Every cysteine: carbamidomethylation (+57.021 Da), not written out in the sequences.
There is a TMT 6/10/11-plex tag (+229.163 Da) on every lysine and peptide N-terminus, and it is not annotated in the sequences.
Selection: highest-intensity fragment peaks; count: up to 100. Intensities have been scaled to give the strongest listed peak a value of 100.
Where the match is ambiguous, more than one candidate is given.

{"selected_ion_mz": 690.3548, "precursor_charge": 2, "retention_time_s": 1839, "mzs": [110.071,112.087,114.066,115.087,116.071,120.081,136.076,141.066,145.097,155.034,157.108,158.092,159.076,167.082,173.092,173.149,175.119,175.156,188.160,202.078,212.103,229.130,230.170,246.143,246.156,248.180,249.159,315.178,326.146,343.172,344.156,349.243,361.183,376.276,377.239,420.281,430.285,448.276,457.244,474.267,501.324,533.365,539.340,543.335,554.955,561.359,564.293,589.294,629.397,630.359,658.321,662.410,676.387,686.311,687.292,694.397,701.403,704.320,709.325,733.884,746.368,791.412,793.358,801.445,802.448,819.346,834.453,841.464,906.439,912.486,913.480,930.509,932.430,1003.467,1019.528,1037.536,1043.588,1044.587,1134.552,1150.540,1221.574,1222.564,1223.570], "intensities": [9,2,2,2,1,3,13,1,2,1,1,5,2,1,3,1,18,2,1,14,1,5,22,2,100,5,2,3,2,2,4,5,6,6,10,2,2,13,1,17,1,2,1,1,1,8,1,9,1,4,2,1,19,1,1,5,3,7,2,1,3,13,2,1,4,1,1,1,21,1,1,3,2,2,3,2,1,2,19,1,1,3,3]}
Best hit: FAIDN[Deamidated]DLN[Deamidated]AR
Assignment confidence: very high, 99%
Precursor mass error: +1.4 ppm; Explained intensity: 71%
Annotation: imm R-NH3 (112.087), imm F (120.081), y1-H2O (157.108), y1-NH3 (158.092), y1 (175.119), y2-NH3 (229.130), cleaved tag (230.170), y2 (246.156), y3-H2O (343.172), y3-NH3 (344.156), a1 (349.243), y3 (361.183), b1 (377.239), a2 (420.281), b2 (448.276), y4-NH3 (457.244), y4 (474.267), a3 (533.365), b3 (561.359), y5 (589.294), b4 (676.387), y6-H2O (686.311), y6-NH3 (687.292), y6 (704.320), b5 (791.412), y7 (819.346), b6 (906.439), y8 (932.430), y9 (1003.467), b7 (1019.528), b8 (1134.552)

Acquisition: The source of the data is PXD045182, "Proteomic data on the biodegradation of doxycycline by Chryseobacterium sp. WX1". The sample was obtained from Chryseobacterium sp. P567. Cells lysed in 8 M urea/1% SDS with sonication, BCA quantified, reduced, alkylated, digested; peptides TMT-labelled, pooled, fractionated by high-pH C18 UPLC; fractions analysed on Orbitrap Exploris 480. Recorded for this sample: strain: WX1; material: cells; time: 24 h; medium: doxycycline degradation medium. Enzyme used for proteolysis: trypsin. These are HCD spectra acquired on Orbitrap Exploris 480.